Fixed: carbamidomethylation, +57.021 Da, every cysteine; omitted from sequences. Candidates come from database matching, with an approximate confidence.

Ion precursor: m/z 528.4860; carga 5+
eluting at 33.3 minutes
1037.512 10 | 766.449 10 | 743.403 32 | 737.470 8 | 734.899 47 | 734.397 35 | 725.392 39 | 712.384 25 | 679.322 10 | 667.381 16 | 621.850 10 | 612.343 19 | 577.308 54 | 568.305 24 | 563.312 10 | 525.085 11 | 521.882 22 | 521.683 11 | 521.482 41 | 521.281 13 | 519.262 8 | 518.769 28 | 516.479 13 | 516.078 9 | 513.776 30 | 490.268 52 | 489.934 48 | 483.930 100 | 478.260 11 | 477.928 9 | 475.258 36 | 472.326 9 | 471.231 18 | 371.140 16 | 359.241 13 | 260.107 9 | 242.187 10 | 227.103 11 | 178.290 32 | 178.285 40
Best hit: QMQVGGKDPLVPEENDKTTVIALR 60%
Precursor neutral mass: 2637.394 Da
Annotation:
359.241  y3
472.326  y4
743.403  y13^2+
260.107  b2
471.231  b9^2+
577.308  b11^2+
734.397  y13-H2O^2+
371.140  b3-NH3
1037.512  b10-NH3
518.769  b10-H2O^2+
519.262  b10-NH3^2+
568.305  b11-H2O^2+
525.085  prec-NH3^5+
734.899  y13-H2O^2+ isotope

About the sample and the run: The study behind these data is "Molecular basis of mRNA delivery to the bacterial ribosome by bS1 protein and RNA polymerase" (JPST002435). This sample is of Escherichia coli origin. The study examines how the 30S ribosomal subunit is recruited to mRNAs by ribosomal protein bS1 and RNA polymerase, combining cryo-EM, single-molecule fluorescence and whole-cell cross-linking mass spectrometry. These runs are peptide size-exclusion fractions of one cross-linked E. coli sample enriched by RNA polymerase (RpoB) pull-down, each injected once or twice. Conditions of this sample: fraction: peptide SEC fraction 7. Cleavage enzyme: trypsin. Precursors were fragmented using HCD; instrument: Orbitrap Fusion Lumos.